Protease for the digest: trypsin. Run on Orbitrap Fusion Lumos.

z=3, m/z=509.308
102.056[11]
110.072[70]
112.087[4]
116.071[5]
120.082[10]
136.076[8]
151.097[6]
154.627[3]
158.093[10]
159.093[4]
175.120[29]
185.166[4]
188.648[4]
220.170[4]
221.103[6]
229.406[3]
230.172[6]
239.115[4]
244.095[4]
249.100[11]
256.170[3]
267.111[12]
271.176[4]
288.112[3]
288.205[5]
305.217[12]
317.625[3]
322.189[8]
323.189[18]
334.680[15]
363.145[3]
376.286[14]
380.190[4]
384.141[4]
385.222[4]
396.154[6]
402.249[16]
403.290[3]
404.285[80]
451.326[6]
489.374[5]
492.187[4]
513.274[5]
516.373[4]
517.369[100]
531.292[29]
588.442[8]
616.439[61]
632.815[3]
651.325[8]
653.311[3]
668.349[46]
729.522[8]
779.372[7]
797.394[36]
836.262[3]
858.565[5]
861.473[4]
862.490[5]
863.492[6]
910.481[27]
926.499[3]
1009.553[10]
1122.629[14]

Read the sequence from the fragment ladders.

A neutral mass of 1524.902 Da follows from the precursor at m/z 509.308 with charge 3+.

Take water plus a proton (19.018) as the start and read the y series from the C-terminus:
y1 175.120: +156.102 = R
y2 288.205: +113.085 = L/I
y3 402.249: +114.044 = N
y4 531.292: +129.043 = E
y5 668.349: +137.057 = H
y6 797.394: +129.045 = E
y7 910.481: +113.087 = L/I
y8 1009.553: +99.072 = V
y9 1122.629: +113.076 = L/I
From the final y ion to the full peptide (MH+): 403.28 = V with the terminal +304.21

b-ion series, N-terminus onward, starting at 1.007 (a proton):
b1 404.285: +403.278 = V with the terminal +304.21
b2 517.369: +113.084 = L/I
b3 616.439: +99.070 = V
b4 729.522: +113.083 = L/I
b5 858.565: +129.043 = E

matched_peptide = [TMTpro]-VLVIEHENLR; calculated_mass = 1524.895 Da. These steps cannot tell L from I.

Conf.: very strong, 99%
Fragment annotation: 102.056 -> E immonium | 110.072 -> H immonium | 112.087 -> R-NH3 immonium | 158.093 -> y1-NH3 | 175.120 -> y1 | 239.115 -> internal EH-CO | 244.095 -> internal EN | 249.100 -> internal EH-H2O | 267.111 -> internal EH | 271.176 -> y2-NH3 | 288.205 -> y2 | 305.217 -> tag ion | 334.680 -> y5++ | 376.286 -> a1 | 385.222 -> y3-NH3 | 396.154 -> internal EHE | 402.249 -> y3 | 404.285 -> b1 | 489.374 -> a2 | 517.369 -> b2 | 531.292 -> y4 | 588.442 -> a3 | 616.439 -> b3 | 651.325 -> y5-NH3 | 668.349 -> y5 | 729.522 -> b4 | 797.394 -> y6 | 858.565 -> b5 | 910.481 -> y7 | 1009.553 -> y8 | 1122.629 -> y9